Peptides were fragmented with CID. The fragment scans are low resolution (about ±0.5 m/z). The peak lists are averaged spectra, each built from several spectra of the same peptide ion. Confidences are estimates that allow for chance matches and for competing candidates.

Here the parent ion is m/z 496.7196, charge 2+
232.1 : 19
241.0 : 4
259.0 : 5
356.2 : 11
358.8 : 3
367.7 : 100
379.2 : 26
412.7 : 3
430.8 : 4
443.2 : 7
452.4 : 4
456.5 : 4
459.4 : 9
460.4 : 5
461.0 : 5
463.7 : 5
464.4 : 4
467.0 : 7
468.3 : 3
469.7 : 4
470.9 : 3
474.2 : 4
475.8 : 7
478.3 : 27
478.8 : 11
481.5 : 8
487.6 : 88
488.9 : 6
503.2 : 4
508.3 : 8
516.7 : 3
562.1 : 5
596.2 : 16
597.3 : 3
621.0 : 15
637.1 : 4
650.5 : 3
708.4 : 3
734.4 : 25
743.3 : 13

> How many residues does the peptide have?
The peptide has 8 residues.

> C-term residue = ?
Arginine, symbol R.

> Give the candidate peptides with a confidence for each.
EEPEEFGR - very strong, 99%

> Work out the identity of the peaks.
ion	m/z
y2	232.1
b2-18	241.0
b3	356.2
y6^2+	367.7
y3	379.2
prec-18^2+	487.6
y4	508.3
b5-18	596.2
b5-18 13C	597.3
y6	734.4
b6-18	743.3

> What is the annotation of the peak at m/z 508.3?
The identity of the m/z 508.3 peak is y4: the last 4 residues (EFGR), charge 1+.

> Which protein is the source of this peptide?
UBX domain-containing protein 10 (ucp10, O74498), residues 365 to 372.

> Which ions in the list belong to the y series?
y2, y3, y4 and y6.